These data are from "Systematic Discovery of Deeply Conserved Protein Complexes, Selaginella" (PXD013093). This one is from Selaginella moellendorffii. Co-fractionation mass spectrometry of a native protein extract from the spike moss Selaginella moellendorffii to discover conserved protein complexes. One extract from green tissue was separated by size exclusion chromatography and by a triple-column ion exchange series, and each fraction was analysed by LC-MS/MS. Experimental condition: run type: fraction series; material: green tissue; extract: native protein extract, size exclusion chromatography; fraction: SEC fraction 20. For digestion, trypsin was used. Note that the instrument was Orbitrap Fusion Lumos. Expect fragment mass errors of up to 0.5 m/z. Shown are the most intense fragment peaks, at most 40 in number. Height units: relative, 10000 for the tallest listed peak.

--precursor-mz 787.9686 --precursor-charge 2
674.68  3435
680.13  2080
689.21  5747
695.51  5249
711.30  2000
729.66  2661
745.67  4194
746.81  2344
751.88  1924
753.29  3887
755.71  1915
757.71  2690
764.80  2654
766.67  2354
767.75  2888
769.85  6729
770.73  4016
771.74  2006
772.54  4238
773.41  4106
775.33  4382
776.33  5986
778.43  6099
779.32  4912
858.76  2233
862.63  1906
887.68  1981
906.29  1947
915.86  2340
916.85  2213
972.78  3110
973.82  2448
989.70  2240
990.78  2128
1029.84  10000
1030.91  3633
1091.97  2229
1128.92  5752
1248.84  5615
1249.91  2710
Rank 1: YGLIVGGGIATATLLR
Estimated confidence: good, 90%
Calculated monoisotopic mass: 1573.9192 Da
Backbone bonds with an ion: 7 of 15
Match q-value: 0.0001
Observed mass: 1573.923 Da
Order not fixed by the main ion series: Y1-I4, T11-R16
Peak identities:
674.68  3435 "y6"
680.13  2080 "unknown"
689.21  5747 "unknown"
695.51  5249 "unknown"
711.30  2000 "unknown"
729.66  2661 "unknown"
745.67  4194 "y7"
746.81  2344 "y7 isotope"
751.88  1924 "unknown"
753.29  3887 "unknown"
755.71  1915 "unknown"
757.71  2690 "unknown"
764.80  2654 "unknown"
766.67  2354 "unknown"
767.75  2888 "unknown"
769.85  6729 "unknown"
770.73  4016 "unknown"
771.74  2006 "unknown"
772.54  4238 "unknown"
773.41  4106 "unknown"
775.33  4382 "unknown"
776.33  5986 "unknown"
778.43  6099 "unknown"
779.32  4912 "unknown"
858.76  2233 "y8"
862.63  1906 "unknown"
887.68  1981 "unknown"
906.29  1947 "unknown"
915.86  2340 "y9"
916.85  2213 "unknown"
972.78  3110 "y10"
973.82  2448 "y10 isotope"
989.70  2240 "unknown"
990.78  2128 "unknown"
1029.84  10000 "y11"
1030.91  3633 "y11 isotope"
1091.97  2229 "unknown"
1128.92  5752 "y12"
1248.84  5615 "unknown"
1249.91  2710 "unknown"